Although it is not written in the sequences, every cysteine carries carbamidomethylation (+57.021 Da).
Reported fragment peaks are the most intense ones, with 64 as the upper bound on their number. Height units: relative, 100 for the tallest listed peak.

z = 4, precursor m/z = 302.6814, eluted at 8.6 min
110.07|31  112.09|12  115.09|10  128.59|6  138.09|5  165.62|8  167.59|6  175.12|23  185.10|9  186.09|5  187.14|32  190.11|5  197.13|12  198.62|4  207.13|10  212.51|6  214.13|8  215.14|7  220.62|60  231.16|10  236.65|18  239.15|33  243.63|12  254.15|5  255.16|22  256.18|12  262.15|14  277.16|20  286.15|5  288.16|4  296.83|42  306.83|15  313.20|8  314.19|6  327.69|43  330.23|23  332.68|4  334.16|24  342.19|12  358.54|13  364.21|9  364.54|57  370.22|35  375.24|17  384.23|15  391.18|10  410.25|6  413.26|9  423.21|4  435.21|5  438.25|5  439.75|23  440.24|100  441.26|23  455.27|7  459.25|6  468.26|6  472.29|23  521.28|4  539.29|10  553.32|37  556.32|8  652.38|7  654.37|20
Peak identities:
175.12 → y1
440.24 → y3
220.62 → y3^2
553.32 → y4
277.16 → y4^2
654.37 → y5
327.69 → y5^2
384.23 → y6^2
370.22 → y9^3
256.18 → b2
128.59 → b2^2
313.20 → b3
441.26 → b4
286.15 → y2-17
423.21 → y3-17
439.75 → y7-17^2
468.26 → y8-17^2
239.15 → b2-17
413.26 → a4
186.09 → int GQ
187.14 → int LT-28
197.13 → int LT-18
214.13 → int RG
215.14 → int LT
342.19 → int RGQ
455.27 → int RGQL
110.07 → imm(H)
112.09 → imm(R-17)
Candidate peptides: {"VRGQLTLHQR": 0.99}
PTMs: none
Molecular formula: C51H90N20O14
Precursor mass error: +1.6 ppm
Matched intensity: 58%
Source protein: Zinc finger protein 82 homolog (ZFP82, Q8N141)
Organism: Homo sapiens
Measured neutral mass: 1206.696 Da

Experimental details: In terms of species, the sample is from Homo sapiens. Proteolysis was carried out with trypsin. Method used for fragmentation: HCD.